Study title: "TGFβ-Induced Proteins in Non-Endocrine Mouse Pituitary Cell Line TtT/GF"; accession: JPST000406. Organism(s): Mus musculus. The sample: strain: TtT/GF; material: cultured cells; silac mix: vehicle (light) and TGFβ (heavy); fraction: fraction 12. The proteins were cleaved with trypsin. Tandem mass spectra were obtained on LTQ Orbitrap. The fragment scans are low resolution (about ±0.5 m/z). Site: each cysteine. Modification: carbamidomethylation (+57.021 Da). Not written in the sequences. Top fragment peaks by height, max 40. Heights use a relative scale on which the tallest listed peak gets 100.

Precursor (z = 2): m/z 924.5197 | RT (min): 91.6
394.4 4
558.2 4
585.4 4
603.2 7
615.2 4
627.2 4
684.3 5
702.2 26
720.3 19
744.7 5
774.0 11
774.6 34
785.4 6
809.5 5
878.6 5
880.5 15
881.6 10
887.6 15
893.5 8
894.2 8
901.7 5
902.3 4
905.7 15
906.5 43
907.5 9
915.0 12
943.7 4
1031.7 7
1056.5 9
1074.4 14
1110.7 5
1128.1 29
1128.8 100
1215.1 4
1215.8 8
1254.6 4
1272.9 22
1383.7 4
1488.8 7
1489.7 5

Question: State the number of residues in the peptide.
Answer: The peptide has 19 residues.

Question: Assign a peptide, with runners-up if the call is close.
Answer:
1. LFVSEGSPGSLPVLAAAAR[+6.0201], 99%

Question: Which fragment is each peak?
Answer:
y12 1128.8
y8 774.6
y14 1272.9
b7 720.3
y9 887.6
b11 1074.4
b11-H2O 1056.5
y13 1215.8
y11 1031.7
y16 1488.8
y16 M+1 1489.7
y12-H2O 1110.7
y4 394.4
b10-H2O 943.7
y14-H2O 1254.6
b6-H2O 615.2
b5-H2O 558.2

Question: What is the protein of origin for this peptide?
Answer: Methionine--tRNA ligase, cytoplasmic (Mars1, Q68FL6), residues 3 to 21.

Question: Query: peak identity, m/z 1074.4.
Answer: What appears at m/z 1074.4 is b11, namely the first 11 residues (LFVSEGSPGSL), charge 1+.

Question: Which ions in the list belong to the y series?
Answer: y4, y8, y9, y11, y12, y13, y14 and y16.